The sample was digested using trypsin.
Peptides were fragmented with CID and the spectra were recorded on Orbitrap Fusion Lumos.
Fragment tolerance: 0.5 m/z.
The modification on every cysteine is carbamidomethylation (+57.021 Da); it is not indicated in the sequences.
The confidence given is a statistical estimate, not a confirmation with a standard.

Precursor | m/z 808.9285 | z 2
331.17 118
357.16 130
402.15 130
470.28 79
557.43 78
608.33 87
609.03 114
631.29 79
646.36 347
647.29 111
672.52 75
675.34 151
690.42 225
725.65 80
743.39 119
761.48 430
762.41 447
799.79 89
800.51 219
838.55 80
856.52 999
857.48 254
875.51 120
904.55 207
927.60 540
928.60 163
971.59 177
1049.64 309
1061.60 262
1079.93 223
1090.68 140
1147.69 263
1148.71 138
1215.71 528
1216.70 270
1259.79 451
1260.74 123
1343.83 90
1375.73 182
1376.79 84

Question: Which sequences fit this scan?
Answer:
1. IQDLGYAPLPTDVSK (0.99)

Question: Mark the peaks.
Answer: 357.16 = b3, 470.28 = b4, 631.29 = y12++, 646.36 = y6, 647.29 = y6 iso1, 672.52 = b6-H2O, 690.42 = b6, 743.39 = b7-H2O, 761.48 = b7, 799.79 = precursor-H2O++, 838.55 = y8-H2O, 856.52 = y8, 857.48 = y8 iso1, 927.60 = y9, 928.60 = y9 iso1, 971.59 = b9, 1090.68 = y10, 1147.69 = y11, 1148.71 = y11 iso1, 1260.74 = y12, 1375.73 = y13, 1376.79 = y13 iso1

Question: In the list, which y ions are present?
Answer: y6, y8, y9, y10, y11, y12 and y13.

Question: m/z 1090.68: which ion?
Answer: The ion y10 accounts for m/z 1090.68: the last 10 residues (YAPLPTDVSK), charge 1+.

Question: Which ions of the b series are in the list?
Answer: b3, b4, b6, b7 and b9.

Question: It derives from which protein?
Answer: Phosphate-binding protein (H641_05470, U1FB48), residues 356 to 370 (other genes whose proteins hold it: 1).